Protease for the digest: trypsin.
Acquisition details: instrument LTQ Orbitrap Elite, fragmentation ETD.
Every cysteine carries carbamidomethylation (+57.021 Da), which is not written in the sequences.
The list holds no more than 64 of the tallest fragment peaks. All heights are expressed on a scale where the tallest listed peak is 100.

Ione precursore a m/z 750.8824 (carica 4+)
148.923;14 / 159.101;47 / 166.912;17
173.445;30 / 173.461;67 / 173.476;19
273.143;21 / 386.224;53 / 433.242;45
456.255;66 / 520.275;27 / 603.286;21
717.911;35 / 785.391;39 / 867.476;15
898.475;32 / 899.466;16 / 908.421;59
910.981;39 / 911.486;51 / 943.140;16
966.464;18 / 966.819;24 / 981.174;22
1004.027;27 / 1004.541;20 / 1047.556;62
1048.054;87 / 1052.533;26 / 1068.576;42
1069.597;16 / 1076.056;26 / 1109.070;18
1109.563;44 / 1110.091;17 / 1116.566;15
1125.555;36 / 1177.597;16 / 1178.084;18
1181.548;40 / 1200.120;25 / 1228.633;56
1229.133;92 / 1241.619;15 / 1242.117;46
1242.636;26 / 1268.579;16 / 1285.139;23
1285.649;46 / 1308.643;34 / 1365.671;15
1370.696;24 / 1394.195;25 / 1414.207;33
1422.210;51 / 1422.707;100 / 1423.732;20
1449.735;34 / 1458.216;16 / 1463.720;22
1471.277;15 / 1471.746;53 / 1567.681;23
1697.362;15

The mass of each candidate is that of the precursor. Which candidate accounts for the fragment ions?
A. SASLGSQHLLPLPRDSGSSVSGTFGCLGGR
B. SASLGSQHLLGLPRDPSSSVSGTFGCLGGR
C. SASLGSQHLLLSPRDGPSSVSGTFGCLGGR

Chosen: B (SASLGSQHLLGLPRDPSSSVSGTFGCLGGR). Ion types: c and z; matched: 25 for A, 28 for B and 25 for C.

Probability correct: 99%
Matched peaks: [(159.10, "z1"), (273.14, "z3"), (386.22, "z4"), (433.24, "c5"), (520.28, "c6"), (603.29, "z6"), (717.91, "c14^2"), (785.39, "c8"), (867.48, "c17^2"), (898.48, "c9"), (908.42, "z9"), (910.98, "c18^2"), (911.49, "c18^2 iso1"), (1004.03, "c20^2"), (1047.56, "c21^2"), (1048.05, "c21^2 iso1"), (1052.53, "z21^2"), (1068.58, "c11"), (1076.06, "c22^2"), (1109.07, "z22^2"), (1109.56, "z22^2 iso1"), (1177.60, "z23^2"), (1181.55, "z12"), (1200.12, "c24^2"), (1228.63, "c25^2"), (1229.13, "c25^2 iso1"), (1241.62, "z24^2"), (1268.58, "z13"), (1285.14, "z25^2"), (1285.65, "z25^2 iso1"), (1308.64, "c26^2"), (1422.21, "c29^2"), (1422.71, "c29^2 iso1"), (1567.68, "z16")]